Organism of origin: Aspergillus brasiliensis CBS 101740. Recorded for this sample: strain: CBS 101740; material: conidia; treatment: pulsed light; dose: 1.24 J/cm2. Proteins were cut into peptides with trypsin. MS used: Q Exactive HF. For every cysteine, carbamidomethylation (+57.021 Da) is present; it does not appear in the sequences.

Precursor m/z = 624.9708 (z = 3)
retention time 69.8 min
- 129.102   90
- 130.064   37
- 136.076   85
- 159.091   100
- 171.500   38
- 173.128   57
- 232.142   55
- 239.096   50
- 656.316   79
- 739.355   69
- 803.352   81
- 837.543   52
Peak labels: 232.142 y2, 656.316 y5, 803.352 y6, 739.355 y6-CH4SO, 136.076 imm. Y, 159.091 imm. W
ID: TDKLSPEWLM[+15.9949]NYFGR - 0.60
Precursor neutral mass: 1871.891 Da